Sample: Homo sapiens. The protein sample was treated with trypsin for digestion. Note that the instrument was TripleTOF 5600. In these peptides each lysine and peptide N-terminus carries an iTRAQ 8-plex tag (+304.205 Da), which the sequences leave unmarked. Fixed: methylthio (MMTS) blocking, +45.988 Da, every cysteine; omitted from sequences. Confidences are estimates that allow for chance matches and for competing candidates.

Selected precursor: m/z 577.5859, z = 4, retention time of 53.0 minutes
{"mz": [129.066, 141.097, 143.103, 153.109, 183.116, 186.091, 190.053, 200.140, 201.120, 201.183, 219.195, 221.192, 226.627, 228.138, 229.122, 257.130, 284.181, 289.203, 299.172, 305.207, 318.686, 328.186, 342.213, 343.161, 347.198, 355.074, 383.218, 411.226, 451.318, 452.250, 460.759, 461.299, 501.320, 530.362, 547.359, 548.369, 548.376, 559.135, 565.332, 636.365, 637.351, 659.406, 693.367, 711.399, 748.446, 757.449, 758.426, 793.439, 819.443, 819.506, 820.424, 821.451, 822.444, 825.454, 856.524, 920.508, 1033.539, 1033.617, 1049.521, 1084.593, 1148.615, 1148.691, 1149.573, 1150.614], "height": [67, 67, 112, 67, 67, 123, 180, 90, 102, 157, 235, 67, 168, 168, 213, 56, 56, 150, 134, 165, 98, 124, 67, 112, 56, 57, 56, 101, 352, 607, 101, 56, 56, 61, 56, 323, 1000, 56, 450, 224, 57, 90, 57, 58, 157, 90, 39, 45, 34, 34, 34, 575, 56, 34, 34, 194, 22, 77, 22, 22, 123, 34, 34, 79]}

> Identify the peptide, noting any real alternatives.
  M[+15.9949]IAGQVLDINLAAEPK 99%

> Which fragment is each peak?
299.172 internal-NLA | 328.186 internal-VLD | 343.161 internal-DIN | 451.318 y1 | 452.250 b1 | 530.362 y2-H2O | 548.369 y2 | 565.332 b2 | 636.365 b3 | 659.406 y3-H2O | 748.446 y4 | 757.449 b5-CH4SO | 821.451 b5 | 920.508 b6 | 1033.617 b7 | 1148.615 b8

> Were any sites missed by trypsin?
Count: 0.

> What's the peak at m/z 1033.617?
What appears at m/z 1033.617 is b7, namely the first 7 residues (MIAGQVL), charge 1+.

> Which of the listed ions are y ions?
y1, y2 and y4.